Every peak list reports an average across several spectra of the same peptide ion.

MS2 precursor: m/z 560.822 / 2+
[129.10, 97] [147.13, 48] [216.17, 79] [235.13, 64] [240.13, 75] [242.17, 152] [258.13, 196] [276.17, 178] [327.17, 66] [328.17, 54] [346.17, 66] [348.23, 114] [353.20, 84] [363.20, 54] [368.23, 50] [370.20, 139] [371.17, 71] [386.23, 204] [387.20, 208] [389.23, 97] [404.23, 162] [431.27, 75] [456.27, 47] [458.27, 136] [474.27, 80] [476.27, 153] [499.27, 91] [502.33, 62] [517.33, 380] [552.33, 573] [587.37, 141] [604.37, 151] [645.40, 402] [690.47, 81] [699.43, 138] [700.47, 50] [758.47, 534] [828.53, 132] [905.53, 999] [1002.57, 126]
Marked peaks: y1 +K (147.13), y2 +E (276.17), y3 +Q (404.23), y4 +L (517.33), y5 +Q (645.40), y6 +I (758.47), y7 +F (905.53), b2 +KS (216.17), b3 +F (363.20), b4 +I (476.27), b5 +Q (604.37), y1-H2O (129.10), y2-H2O (258.13), y3-H2O (386.23), y3-NH3 (387.20), y4-H2O (499.27), b3-NH3 (346.17), b4-H2O (458.27), b5-NH3 (587.37), b6-H2O (699.43), b7-NH3 (828.53)
Best match: KSFIQLQEK, probability 99%
Chemical formula: C51H85N13O15 | Explained intensity: 69% | From protein: Cytochrome P450 2B3 (Cyp2b3, P13107) | Taxon: Rattus norvegicus | Order not shown by the fragments: K1-S2

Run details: Biological source: Rattus norvegicus. Fragmentation was carried out by CID. The fragment scans are low resolution (about ±0.5 m/z).